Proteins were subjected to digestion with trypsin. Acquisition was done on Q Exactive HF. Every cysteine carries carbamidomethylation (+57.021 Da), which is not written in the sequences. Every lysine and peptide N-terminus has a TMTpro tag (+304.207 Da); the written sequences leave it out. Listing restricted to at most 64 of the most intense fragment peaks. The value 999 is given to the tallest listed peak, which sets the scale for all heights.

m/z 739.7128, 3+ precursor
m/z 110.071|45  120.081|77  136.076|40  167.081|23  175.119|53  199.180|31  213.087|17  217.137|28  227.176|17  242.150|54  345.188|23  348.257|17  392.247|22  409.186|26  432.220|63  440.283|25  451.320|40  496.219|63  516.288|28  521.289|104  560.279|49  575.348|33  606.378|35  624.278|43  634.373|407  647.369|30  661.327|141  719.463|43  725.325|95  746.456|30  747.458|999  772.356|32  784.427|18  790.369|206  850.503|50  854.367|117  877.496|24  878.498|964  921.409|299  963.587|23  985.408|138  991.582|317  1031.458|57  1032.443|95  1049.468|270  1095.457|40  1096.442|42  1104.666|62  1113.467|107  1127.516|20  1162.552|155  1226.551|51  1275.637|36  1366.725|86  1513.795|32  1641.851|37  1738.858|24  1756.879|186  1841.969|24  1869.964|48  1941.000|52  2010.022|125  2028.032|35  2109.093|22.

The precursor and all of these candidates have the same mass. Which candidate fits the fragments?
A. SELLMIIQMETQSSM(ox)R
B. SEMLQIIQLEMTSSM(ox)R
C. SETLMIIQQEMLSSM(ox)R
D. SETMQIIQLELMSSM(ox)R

Option A, SELLMIIQMETQSSM(ox)R.

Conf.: confident
Matched peaks: 175.12: y1, 199.18: internal LL-CO, 227.18: internal LL, 242.15: internal IQ, 345.19: y3-CH4SO, 392.25: b1, 409.19: y3, 432.22: y4-CH4SO, 496.22: y4, 521.29: b2, 560.28: y5-CH4SO, 606.38: a3, 624.28: y5, 634.37: b3, 661.33: y6-CH4SO, 719.46: a4, 725.33: y6, 747.46: b4, 790.37: y7-CH4SO, 850.50: a5, 854.37: y7, 878.50: b5, 921.41: y8-CH4SO, 963.59: a6, 985.41: y8, 991.58: b6, 1049.47: y9-CH4SO, 1095.46: y9-H2O, 1096.44: y9-NH3, 1104.67: b7, 1113.47: y9, 1162.55: y10-CH4SO, 1226.55: y10, 1275.64: y11-CH4SO